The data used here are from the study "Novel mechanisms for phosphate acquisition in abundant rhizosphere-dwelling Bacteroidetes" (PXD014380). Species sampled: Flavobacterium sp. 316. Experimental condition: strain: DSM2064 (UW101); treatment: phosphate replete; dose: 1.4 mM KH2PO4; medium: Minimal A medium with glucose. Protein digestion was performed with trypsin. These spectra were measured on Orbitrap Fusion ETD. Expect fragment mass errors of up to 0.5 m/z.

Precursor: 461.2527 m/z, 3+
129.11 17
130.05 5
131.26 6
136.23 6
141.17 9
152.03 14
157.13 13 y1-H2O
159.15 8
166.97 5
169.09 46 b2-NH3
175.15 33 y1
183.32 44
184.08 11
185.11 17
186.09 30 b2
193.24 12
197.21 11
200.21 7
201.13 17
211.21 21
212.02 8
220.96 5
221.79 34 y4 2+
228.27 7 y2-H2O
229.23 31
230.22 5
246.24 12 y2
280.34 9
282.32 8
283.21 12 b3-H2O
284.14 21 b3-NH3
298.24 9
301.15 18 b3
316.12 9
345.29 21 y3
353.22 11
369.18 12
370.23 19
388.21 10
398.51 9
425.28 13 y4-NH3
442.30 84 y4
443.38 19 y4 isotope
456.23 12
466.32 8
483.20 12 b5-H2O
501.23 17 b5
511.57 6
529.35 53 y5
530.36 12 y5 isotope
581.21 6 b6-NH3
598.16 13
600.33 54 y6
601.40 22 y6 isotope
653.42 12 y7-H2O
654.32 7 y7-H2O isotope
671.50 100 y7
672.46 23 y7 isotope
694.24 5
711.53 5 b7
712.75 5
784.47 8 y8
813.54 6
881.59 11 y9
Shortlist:
#1 GQDLSPIAASPVAR - very high, 98%
Theoretical neutral mass: 1380.7361 Da; Mass error: +0.1 ppm; Share of listed intensity explained: 63%; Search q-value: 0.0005; Measured neutral mass: 1380.736 Da; Order not fixed by the main ion series: G1-Q2, L4-S5